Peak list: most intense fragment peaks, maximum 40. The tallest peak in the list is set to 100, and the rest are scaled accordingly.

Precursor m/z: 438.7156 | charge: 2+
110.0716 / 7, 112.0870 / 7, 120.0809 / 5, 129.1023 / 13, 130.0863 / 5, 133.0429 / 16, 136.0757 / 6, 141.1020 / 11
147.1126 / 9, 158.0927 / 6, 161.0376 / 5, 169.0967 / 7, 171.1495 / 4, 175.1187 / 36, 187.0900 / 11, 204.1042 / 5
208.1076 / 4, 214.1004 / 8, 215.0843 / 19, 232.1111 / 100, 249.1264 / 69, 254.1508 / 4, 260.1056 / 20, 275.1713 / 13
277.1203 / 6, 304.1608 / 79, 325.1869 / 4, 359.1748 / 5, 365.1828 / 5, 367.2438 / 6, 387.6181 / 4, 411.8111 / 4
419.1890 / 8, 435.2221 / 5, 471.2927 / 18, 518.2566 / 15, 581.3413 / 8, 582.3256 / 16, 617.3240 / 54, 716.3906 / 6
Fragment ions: 175.1187 is y_1 +R, 304.1608 is y_2 +E, 419.1890 is y_3 +D, 518.2566 is y_4 +V, 617.3240 is y_5 +V, 716.3906 is y_6 +V, 260.1056 is b_2 +C[+57.0215]V, 359.1748 is b_3 +V, 158.0927 is y_1-NH3, 133.0429 is a_1, 232.1111 is a_2, 112.0870 is imm R-NH3
Best candidate: C[+57.0215]VVVDER
ID confidence: 99%
Also possible: none
Modified residues: carbamidomethylation on C1
Theoretical neutral mass: 875.4171 Da
Precursor error: -0.5 ppm
Share of listed intensity explained: 56%
Backbone bonds with an ion: 6 of 6
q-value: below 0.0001
Neutral mass: 875.417 Da

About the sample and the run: Peptides were produced with trypsin as the protease. Precursors were fragmented using HCD; instrument: Q Exactive.